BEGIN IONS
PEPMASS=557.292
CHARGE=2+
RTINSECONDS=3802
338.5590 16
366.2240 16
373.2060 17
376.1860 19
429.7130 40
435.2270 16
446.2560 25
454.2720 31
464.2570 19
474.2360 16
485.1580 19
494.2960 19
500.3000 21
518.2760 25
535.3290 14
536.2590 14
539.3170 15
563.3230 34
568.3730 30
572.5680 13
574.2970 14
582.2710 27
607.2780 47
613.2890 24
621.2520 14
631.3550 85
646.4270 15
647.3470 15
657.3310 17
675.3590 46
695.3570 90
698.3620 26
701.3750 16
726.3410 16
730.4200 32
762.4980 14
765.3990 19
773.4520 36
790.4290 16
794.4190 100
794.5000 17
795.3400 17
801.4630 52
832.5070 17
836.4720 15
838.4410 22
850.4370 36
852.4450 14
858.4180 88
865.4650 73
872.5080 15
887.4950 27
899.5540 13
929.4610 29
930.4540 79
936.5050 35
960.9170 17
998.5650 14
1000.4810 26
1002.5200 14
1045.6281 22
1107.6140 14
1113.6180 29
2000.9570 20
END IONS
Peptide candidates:
1. LAAYLMLM(+31.99)R (low)
2. LAAYLM(+31.99)LMR (very low)
From protein: Apolipoprotein B-100 (APOB, P04114) | Residues: 559-567 | Taxon: Homo sapiens | Observed mass: 1112.569 Da
Ion assignments under the best match: 429.7130 is y6^2 | 582.2710 is y4 | 695.3570 is y5 | 858.4180 is y6 | 929.4610 is y7 | 1000.4810 is y8

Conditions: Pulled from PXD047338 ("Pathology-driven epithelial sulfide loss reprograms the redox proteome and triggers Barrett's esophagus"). The material is from Homo sapiens. The study examines protein persulfidation and total proteome changes in esophageal epithelium across healthy squamous, reflux-exposed (GERD) and metaplastic (Barrett's esophagus) tissue from patients. Experimental models altering hydrogen sulfide levels are also used. Enzyme: trypsin. Acquisition instrument: timsTOF Pro 2.